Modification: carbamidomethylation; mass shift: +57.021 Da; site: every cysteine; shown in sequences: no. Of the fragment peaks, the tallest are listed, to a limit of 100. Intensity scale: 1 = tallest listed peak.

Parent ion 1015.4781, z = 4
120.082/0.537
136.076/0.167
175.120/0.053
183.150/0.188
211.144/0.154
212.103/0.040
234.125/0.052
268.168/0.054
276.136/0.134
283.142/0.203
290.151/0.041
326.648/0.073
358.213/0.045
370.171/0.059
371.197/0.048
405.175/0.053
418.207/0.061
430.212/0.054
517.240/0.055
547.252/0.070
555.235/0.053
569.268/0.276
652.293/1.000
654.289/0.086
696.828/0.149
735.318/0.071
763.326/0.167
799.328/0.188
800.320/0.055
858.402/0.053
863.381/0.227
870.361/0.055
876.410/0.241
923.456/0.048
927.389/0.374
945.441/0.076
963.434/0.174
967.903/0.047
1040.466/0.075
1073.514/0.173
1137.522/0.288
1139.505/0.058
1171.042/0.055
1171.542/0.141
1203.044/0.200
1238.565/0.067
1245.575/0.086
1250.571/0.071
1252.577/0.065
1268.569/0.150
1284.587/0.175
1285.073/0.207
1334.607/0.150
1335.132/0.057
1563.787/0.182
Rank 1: AAFQETDISPANFVYPLFIHEGEEDTPIGAM(+15.99)PGCYR
Confidence in the match: almost certain, 99%
PTMs: oxidation on M31; Theoretical neutral mass: 4057.8503 Da; Intensity explained: 80%; Cleavages seen: 19 of 35; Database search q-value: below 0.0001; Species: Arabidopsis thaliana; Observed mass: 4057.883 Da; Order taken from the database: A1-F3, T6-D7, P10-N12, F13-V14, P16-I19, H20-D25, G33-Y35
Assignments:
m/z 120.082: imm(F)
m/z 136.076: imm(Y)
m/z 175.120: y(1)
m/z 183.150: int(PL-CO)
m/z 211.144: int(PL)
m/z 268.168: int(PIG)
m/z 276.136: int(FQ)
m/z 283.142: int(PAN)
m/z 290.151: b(3)
m/z 326.648: y(5)²⁺
m/z 358.213: int(PLF)
m/z 370.171: int(SPAN)
m/z 405.175: int(FQE)
m/z 418.207: b(4)
m/z 430.212: int(PANF)
m/z 547.252: b(5)
m/z 555.235: y(4)
m/z 569.268: y(10)²⁺
m/z 652.293: y(5)
m/z 763.326: b(7)
m/z 799.328: y(6)
m/z 858.402: b(8)-H2O
m/z 863.381: y(8)-CH4SO
m/z 870.361: y(7)
m/z 876.410: b(8)
m/z 927.389: y(8)
m/z 945.441: b(9)-H2O
m/z 963.434: b(9)
m/z 967.903: y(17)²⁺
m/z 1040.466: y(9)
m/z 1073.514: y(10)-CH4SO
m/z 1137.522: y(10)
m/z 1171.542: y(31)³⁺
m/z 1203.044: y(21)²⁺
m/z 1238.565: y(11)
m/z 1245.575: b(12)
m/z 1252.577: y(22)-CH4SO²⁺
m/z 1284.587: y(22)²⁺

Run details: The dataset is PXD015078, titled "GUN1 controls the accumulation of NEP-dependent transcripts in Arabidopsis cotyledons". Organism(s): Arabidopsis thaliana. Recorded for this sample: strain: Col-0; genotype: wild type; material: seedlings (cotyledons); treatment: lincomycin; time: 6 days after sowing; extract: soluble protein fraction. Peptides were produced with trypsin as the protease. The spectra were recorded on Q Exactive.